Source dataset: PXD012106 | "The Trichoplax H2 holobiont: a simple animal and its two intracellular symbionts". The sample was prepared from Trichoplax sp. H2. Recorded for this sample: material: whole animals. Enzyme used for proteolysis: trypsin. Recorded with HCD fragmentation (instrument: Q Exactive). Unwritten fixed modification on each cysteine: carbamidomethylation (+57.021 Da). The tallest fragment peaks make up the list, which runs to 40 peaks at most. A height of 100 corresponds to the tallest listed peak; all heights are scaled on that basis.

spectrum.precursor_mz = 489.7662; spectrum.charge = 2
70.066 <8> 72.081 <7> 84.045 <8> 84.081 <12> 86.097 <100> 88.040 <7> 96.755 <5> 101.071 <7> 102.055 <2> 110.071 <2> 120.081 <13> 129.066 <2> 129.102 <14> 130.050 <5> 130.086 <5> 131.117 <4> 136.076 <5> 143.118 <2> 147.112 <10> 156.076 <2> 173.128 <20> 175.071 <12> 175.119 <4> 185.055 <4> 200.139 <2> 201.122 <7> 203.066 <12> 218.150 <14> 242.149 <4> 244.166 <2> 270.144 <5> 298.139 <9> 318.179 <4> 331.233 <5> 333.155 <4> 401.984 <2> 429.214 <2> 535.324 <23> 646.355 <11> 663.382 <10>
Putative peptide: DSLQGFIAK (0.99)
PTMs: none
Elemental formula: C44H71N11O14
Calculated mass: 977.5182 Da
Precursor error: -0.4 ppm
Bonds covered: 6 of 8
Protein: Oligomycin sensitivity conferral protein (TRIADDRAFT_63937, B3RXR9)
Residues: 169-177
Observed mass: 977.518 Da
Order taken from the database: D1-S2, G5-F6
Fragment ions: {"86.097": "immonium L/I", "535.324": "y5", "218.150": "y2", "129.102": "y1-H2O", "120.081": "immonium F", "175.071": "a2", "84.081": "immonium K-NH3", "203.066": "b2", "646.355": "y6-NH3", "147.112": "y1", "663.382": "y6", "298.139": "b3-H2O", "84.045": "immonium Q-NH3", "101.071": "immonium Q", "88.040": "a1", "201.122": "y2-NH3", "130.086": "y1-NH3", "331.233": "y3", "185.055": "b2-H2O", "242.149": "int(LQ)", "318.179": "int(GFI)", "333.155": "int(QGF)", "200.139": "y2-H2O"}